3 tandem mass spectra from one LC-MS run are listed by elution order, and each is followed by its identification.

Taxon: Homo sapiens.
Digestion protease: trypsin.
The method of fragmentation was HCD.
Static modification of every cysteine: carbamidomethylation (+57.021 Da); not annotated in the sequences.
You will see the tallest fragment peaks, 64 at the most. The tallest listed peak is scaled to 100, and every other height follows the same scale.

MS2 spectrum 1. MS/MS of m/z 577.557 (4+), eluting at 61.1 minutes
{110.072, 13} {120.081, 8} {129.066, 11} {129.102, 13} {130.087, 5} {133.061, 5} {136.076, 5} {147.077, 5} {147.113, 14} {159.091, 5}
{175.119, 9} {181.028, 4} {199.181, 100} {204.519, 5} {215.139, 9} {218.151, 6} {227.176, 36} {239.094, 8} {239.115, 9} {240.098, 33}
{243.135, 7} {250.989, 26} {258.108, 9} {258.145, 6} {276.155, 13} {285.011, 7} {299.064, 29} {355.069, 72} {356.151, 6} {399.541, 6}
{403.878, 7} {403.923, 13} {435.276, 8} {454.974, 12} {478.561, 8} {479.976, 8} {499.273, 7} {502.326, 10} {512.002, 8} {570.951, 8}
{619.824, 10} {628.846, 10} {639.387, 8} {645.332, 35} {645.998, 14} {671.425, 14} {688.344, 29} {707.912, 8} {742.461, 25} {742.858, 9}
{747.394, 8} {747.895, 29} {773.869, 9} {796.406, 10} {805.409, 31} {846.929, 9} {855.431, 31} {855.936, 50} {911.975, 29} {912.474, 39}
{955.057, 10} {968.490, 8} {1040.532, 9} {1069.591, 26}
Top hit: LLEQLTDTHWTDLTHLIEK selected as M+1 (prob. 0.90)
Modifications: none
Formula: C104H164N26O33
Monoisotopic mass: 2305.1954 Da
Explained intensity: 45%
Neutral mass: 2306.199 Da (M+1 peak)
Peak identities:
* 110.07 = Imm-H
* 129.10 = y1-H2O
* 130.09 = y1-NH3
* 147.11 = y1
* 159.09 = Imm-W
* 199.18 = a2
* 227.18 = b2
* 258.15 = y2-H2O
* 276.16 = y2
* 502.33 = y4
* 619.82 = y10-NH3++
* 639.39 = y5
* 747.39 = y12++
* 747.90 = y12++ iso1
* 796.41 = b7-NH3
* 855.43 = y14++
* 855.94 = y14++ iso1
* 911.98 = y15++
* 912.47 = y15++ iso1
* 1040.53 = y17++
* 1069.59 = y9

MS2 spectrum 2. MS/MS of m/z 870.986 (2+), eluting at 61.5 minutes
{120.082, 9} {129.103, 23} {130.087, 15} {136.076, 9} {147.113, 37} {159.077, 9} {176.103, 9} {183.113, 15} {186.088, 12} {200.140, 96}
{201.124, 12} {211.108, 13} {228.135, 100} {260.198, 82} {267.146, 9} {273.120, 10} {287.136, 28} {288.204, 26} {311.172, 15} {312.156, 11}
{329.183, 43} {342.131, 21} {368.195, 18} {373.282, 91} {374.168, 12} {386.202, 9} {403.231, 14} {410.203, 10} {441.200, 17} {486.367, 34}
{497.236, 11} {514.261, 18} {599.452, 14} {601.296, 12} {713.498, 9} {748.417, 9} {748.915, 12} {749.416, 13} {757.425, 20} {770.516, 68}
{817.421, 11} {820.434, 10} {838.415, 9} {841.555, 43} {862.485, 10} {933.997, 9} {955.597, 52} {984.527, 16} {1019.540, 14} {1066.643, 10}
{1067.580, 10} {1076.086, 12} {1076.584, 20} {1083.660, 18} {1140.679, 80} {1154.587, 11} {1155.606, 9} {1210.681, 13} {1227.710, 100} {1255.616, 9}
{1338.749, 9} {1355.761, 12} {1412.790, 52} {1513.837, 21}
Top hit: NLTGQSGQNAGNLIILK (prob. 0.99)
Modifications: none
Formula: C74H129N23O25
Monoisotopic mass: 1739.9530 Da
Explained intensity: 81%
Neutral mass: 1739.957 Da
Peak identities:
* 129.10 = y1-H2O
* 130.09 = y1-NH3
* 147.11 = y1
* 159.08 = TG internal
* 186.09 = GQ internal
* 200.14 = a2
* 211.11 = b2-NH3
* 228.14 = b2
* 260.20 = y2
* 273.12 = GQS internal
* 287.14 = TGQ internal
* 311.17 = b3-H2O
* 312.16 = b3-NH3
* 329.18 = b3
* 368.20 = b4-H2O
* 373.28 = y3
* 374.17 = TGQS internal
* 386.20 = b4
* 486.37 = y4
* 497.24 = b5-NH3
* 514.26 = b5
* 599.45 = y5
* 601.30 = b6
* 713.50 = y6
* 748.42 = y15-H2O++
* 748.92 = y15-NH3++
* 749.42 = y15-NH3++ iso1
* 757.43 = y15++
* 770.52 = y7
* 841.56 = y8
* 955.60 = y9
* 1083.66 = y10
* 1140.68 = y11
* 1210.68 = y12-NH3
* 1227.71 = y12
* 1255.62 = b13
* 1338.75 = y13-NH3
* 1355.76 = y13
* 1412.79 = y14
* 1513.84 = y15

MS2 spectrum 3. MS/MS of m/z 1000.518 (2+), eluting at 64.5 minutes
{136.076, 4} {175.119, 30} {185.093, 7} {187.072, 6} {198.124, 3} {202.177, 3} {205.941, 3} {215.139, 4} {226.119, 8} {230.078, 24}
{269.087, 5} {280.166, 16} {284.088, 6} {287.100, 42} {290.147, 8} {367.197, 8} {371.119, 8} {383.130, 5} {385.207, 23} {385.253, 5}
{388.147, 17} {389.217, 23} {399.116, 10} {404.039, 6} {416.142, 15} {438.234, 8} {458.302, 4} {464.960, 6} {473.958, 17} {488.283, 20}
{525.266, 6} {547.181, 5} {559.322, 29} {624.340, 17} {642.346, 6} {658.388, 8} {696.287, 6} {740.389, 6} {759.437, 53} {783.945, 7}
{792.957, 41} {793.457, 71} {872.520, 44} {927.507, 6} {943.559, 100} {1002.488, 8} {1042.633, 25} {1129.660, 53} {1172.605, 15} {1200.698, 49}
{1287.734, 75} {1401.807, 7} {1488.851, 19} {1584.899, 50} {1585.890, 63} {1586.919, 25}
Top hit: DNGEPSLSASVAITVAVVDR (prob. 0.99)
Modifications: none
Formula: C84H142N24O32
Monoisotopic mass: 1999.0222 Da
Explained intensity: 80%
Neutral mass: 1999.021 Da
Peak identities:
* 175.12 = y1
* 185.09 = PS internal
* 187.07 = GE internal
* 215.14 = IT internal
* 230.08 = b2
* 269.09 = b3-H2O
* 287.10 = b3
* 290.15 = y2
* 385.21 = PSLS internal
* 388.15 = a4
* 389.22 = y3
* 399.12 = b4-NH3
* 416.14 = b4
* 488.28 = y4
* 559.32 = y5
* 658.39 = y6
* 696.29 = b7-NH3
* 759.44 = y7
* 783.95 = y16-H2O++
* 792.96 = y16++
* 793.46 = y16++ iso1
* 872.52 = y8
* 943.56 = y9
* 1042.63 = y10
* 1129.66 = y11
* 1200.70 = y12
* 1287.73 = y13
* 1584.90 = y16
* 1585.89 = y16 iso1